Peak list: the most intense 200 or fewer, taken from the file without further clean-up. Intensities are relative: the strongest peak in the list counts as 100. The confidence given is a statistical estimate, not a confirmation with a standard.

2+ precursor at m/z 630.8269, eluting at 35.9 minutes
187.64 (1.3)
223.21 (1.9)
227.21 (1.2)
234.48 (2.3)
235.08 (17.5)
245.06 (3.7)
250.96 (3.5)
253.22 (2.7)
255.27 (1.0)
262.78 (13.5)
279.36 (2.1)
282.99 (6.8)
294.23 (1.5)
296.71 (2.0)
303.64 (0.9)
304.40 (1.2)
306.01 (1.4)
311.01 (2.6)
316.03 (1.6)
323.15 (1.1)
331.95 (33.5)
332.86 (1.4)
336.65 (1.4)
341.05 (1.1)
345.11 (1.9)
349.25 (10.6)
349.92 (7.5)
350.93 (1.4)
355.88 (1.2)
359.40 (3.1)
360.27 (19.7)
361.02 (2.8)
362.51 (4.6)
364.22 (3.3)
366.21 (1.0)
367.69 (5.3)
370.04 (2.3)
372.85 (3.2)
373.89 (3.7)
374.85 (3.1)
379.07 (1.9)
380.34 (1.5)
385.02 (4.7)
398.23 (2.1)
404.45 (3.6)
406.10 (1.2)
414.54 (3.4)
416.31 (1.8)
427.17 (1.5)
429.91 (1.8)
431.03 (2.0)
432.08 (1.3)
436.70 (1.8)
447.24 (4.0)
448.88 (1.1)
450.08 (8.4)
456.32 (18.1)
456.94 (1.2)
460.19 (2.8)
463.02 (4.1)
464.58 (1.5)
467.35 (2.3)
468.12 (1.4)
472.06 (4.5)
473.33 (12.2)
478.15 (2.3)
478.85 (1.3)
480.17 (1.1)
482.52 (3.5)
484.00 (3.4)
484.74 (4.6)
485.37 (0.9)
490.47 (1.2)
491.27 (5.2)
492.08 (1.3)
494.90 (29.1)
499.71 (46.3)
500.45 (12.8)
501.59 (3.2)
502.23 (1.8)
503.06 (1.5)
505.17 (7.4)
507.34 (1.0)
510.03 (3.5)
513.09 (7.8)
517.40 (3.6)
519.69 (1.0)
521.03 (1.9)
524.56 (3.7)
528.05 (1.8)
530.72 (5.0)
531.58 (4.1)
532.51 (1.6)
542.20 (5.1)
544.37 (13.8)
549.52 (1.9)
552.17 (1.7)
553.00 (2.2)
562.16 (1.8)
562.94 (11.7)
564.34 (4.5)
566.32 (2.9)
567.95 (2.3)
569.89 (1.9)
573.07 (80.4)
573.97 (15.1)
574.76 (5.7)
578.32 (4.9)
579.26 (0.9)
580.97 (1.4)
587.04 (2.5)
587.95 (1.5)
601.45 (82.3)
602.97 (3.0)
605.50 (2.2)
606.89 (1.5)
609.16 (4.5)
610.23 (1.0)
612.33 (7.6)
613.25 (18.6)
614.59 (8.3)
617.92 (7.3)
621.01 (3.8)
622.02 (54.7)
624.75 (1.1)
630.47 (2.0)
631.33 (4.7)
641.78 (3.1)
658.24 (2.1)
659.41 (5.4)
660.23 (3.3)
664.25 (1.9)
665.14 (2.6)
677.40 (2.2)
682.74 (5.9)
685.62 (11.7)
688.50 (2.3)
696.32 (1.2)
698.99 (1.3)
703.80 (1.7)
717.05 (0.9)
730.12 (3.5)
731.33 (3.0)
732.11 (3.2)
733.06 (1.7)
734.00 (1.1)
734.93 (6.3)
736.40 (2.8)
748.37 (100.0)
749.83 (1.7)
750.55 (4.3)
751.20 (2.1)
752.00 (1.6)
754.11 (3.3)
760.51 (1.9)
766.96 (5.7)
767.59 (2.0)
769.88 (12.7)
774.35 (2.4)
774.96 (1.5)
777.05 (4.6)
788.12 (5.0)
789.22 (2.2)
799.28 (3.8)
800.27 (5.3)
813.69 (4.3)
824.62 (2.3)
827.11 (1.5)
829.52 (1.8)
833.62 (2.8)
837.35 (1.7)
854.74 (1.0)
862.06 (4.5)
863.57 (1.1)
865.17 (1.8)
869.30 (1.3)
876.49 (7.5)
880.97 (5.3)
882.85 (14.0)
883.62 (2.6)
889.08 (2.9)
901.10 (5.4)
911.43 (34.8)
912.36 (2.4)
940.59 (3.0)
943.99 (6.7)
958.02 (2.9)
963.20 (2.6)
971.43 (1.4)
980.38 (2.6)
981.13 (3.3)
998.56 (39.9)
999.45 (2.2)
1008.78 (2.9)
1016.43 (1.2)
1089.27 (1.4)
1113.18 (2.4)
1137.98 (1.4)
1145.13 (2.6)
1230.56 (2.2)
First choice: DFSYFGALGKR (99%)
PTMs: none; Precursor mass error: +7.4 ppm; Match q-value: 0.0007; From protein: Redox-sensing transcriptional repressor Rex (rex, A0A2T5I8B5); Residues the ladder does not order: G9-R11
Labelled peaks:
748.37  y7
601.45  y6
573.07  y10++
622.02  precursor-H2O++
499.71  y9++
998.56  y9
911.43  y8
360.27  y3
456.32  y4-NH3 or y8++
235.08  a2
544.37  y5
473.33  y4
245.06  b2-H2O
912.36  y8 isotope
999.45  y9 isotope

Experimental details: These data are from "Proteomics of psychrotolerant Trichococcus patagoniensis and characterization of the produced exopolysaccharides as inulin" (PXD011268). Source species: Trichococcus patagoniensis. Experimental condition: strain: DSM 18806T; material: cells; treatment: growth at 0 °C; extract: French press lysate, in-gel tryptic digest; fraction: gel slice d. The peptides come from proteins digested with trypsin. The fragmentation method was CID, and the measurements were made on LTQ Orbitrap. Low-resolution MS/MS; allow 0.5 m/z on fragment masses.